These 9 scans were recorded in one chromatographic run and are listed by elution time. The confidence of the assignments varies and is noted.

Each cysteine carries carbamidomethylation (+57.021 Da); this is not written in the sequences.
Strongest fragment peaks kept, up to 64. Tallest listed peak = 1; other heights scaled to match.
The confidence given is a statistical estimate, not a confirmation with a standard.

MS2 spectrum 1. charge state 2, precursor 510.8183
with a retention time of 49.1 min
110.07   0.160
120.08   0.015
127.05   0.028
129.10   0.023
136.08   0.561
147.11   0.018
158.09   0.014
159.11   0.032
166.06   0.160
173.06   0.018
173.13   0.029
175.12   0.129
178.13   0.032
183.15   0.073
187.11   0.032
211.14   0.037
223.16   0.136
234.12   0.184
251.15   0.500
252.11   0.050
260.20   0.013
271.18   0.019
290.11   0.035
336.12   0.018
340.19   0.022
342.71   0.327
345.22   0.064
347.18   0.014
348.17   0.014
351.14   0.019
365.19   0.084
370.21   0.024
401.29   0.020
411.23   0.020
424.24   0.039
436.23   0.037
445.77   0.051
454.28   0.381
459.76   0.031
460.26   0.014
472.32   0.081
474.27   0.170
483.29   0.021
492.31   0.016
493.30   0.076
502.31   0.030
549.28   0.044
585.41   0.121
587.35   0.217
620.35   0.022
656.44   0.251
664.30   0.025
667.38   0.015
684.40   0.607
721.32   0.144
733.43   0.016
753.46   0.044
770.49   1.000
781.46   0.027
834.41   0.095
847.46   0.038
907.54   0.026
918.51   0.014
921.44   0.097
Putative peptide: LHNALALIR - 0.99
Elemental formula: C46H81N15O11; Precursor mass error: -1.9 ppm; Matched intensity: 48%; Taxon: Homo sapiens
Peaks accounted for: immonium H at 110.07 | y1-NH3 at 158.09 | y1 at 175.12 | a2 at 223.16 | b2 at 251.15 | int. HN at 252.11 | y2-NH3 at 271.18 | b3-H2O at 347.18 | b3-NH3 at 348.17 | b3 at 365.19 | int. NALA at 370.21 | y3 at 401.29 | b4 at 436.23 | y8-NH3++ at 445.77 | y8++ at 454.28 | y4 at 472.32 | parent-NH3++ at 502.31 | y5 at 585.41 | b6 at 620.35 | y6 at 656.44 | b7 at 733.43 | y7-NH3 at 753.46 | y7 at 770.49 | y8 at 907.54
Likely interfering peptide: GDYPLEAVR (2+, m/z 510.26): b2 at 173.06 | b3 at 336.12 | y3 at 345.22 | y4 at 474.27 | y5 at 587.35 | y6 at 684.40 | y7 at 847.46

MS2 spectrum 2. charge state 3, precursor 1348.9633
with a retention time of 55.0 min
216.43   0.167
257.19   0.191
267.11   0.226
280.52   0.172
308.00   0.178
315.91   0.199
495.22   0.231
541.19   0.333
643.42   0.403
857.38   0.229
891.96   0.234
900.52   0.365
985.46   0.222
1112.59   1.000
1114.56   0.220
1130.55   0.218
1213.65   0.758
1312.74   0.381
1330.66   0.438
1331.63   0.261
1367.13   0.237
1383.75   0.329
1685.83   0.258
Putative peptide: HEEVSQFKEEGDASEDSPLSSASSQAVTPDEQPTLGKK - 0.90
Elemental formula: C169H266N46O69; Precursor mass error: -1.0 ppm; Matched intensity: 60%; Taxon: Homo sapiens
Peaks accounted for: b2 at 267.11 | b4 at 495.22 | y6 at 643.42 | b7 at 857.38 | y8 at 900.52 | b8 at 985.46 | y10 at 1112.59 | y22++ at 1114.56 | y11 at 1213.65 | y12 at 1312.74 | y13 at 1383.75

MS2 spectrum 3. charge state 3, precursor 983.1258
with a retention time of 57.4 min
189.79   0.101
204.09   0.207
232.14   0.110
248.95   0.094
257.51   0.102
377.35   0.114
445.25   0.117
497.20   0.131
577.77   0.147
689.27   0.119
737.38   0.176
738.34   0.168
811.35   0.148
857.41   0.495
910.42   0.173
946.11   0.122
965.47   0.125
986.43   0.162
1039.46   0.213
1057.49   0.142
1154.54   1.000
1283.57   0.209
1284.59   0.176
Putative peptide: QEQAGQLPTGGGPSQEVEPAEGPEEAAAGR - 0.60
Peaks accounted for: y2 at 232.14 | y5 at 445.25 | b5-NH3 at 497.20 | y12++ at 577.77 | b7-NH3 at 738.34 | y9 at 857.41 | y22-H2O++ at 1039.46 | y11 at 1057.49 | y12 at 1154.54 | y13 at 1283.57

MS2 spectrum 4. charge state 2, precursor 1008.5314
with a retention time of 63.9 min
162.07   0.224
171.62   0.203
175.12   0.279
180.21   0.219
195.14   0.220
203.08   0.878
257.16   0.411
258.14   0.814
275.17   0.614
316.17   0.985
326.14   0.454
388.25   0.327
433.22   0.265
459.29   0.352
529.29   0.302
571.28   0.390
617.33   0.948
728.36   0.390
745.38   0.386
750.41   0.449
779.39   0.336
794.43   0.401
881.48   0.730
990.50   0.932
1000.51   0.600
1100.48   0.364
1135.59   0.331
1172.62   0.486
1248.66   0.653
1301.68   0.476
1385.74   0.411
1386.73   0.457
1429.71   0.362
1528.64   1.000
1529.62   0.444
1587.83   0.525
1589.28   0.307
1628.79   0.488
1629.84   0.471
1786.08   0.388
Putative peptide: MAIITTHLQYQQEAIQK - 0.99
Elemental formula: C89H146N24O27S; Precursor mass error: -1.4 ppm; Matched intensity: 50%; Taxon: Homo sapiens
Peaks accounted for: b2 at 203.08 | y2-H2O at 257.16 | y2-NH3 at 258.14 | y2 at 275.17 | b3 at 316.17 | y3 at 388.25 | y4 at 459.29 | b7-H2O at 750.41 | b13++ at 779.39 | b8 at 881.48 | y8-NH3 at 990.50 | y9 at 1135.59 | b10 at 1172.62 | y10 at 1248.66 | y11 at 1385.74 | y13 at 1587.83 | b14 at 1628.79

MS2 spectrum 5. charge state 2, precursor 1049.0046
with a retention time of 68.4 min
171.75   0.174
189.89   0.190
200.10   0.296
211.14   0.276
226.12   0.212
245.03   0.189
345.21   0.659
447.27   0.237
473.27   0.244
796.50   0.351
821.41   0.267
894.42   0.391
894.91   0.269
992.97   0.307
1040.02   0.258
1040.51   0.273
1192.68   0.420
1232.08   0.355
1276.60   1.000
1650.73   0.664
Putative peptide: LPVHGTTDGPECPTAFLER - 0.60
Peaks accounted for: b2 at 211.14 | b4 at 447.27 | b8 at 821.41 | parent-NH3++ at 1040.51 | y11 at 1276.60 | y15 at 1650.73

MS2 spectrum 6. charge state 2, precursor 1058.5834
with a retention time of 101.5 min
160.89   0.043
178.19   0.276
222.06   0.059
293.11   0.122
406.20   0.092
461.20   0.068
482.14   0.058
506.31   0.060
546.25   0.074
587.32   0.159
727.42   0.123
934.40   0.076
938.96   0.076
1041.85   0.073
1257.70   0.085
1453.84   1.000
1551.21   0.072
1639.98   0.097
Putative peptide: YEIASVPVSLQTLKPVTDR - 0.90
Elemental formula: C95H158N24O30; Precursor mass error: -2.5 ppm; Matched intensity: 63%; Taxon: Homo sapiens
Peaks accounted for: b2 at 293.11 | b3 at 406.20 | b5-H2O at 546.25 | y5 at 587.32 | y13++ at 727.42 | y11 at 1257.70 | y13 at 1453.84

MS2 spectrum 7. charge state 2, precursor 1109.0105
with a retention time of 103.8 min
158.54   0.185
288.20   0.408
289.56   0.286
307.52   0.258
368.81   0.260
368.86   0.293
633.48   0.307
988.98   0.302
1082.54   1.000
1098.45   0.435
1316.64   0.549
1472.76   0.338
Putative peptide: WWDEQGVYAPLHSMNDLR - 0.60
Peaks accounted for: y2 at 288.20 | y9 at 1082.54 | y11 at 1316.64 | y13 at 1472.76

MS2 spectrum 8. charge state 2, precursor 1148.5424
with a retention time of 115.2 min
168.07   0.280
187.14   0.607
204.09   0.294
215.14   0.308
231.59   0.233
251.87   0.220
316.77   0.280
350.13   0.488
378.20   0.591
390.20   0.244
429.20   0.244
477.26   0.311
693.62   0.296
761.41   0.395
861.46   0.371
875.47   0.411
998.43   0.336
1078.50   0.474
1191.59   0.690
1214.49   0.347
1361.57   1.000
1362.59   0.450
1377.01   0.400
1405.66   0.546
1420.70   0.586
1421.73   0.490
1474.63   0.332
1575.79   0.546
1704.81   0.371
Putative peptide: YGELEEGIDVLDSDGNLVGSSK - 0.90
Elemental formula: C97H154N24O40; Precursor mass error: -2.3 ppm; Matched intensity: 38%; Taxon: Homo sapiens
Peaks accounted for: b3 at 350.13 | y4 at 378.20 | int. GELE at 429.20 | y5 at 477.26 | y8 at 761.41 | y11 at 1078.50 | y12 at 1191.59 | y14 at 1405.66 | y16 at 1575.79 | y17 at 1704.81

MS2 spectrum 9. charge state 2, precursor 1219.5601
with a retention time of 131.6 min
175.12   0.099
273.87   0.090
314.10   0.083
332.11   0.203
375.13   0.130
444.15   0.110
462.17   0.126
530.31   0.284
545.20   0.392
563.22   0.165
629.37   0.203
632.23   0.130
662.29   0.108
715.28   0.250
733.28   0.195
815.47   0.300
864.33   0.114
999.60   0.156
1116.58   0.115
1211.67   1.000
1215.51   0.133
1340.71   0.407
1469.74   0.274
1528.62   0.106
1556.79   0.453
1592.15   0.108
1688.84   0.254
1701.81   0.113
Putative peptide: [Acetyl]-MNSSTSTMSEEPDALSVVNQLR - 0.99
Elemental formula: C98H164N28O40S2; Precursor mass error: -1.8 ppm; Matched intensity: 70%; Taxon: Homo sapiens
Peaks accounted for: y1 at 175.12 | b3 at 375.13 | b4-H2O at 444.15 | b4 at 462.17 | y4 at 530.31 | b5-H2O at 545.20 | b5 at 563.22 | y5 at 629.37 | b6-H2O at 632.23 | b7-H2O at 733.28 | y7 at 815.47 | b8-H2O at 864.33 | y9 at 999.60 | y11 at 1211.67 | y12 at 1340.71 | y14 at 1556.79

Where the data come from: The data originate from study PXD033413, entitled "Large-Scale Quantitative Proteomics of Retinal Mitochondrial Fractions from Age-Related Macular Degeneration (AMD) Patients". The sample under study is from Homo sapiens. RPE pellets freeze/thawed, differential centrifugation to organelle-enriched fraction; surfactant cocktail extraction, precipitation, on-pellet tryptic digestion; nano-LC (65 cm C18, 180 min) Orbitrap Fusion Lumos DDA, HCD, 240k MS1 (IonStar label-free). Conditions of this sample: material: retinal pigment epithelium, organelle-enriched fraction; clinical group: no AMD (Minnesota Grading System stage 1). Digestion was done with trypsin. Acquired on Orbitrap Fusion Lumos.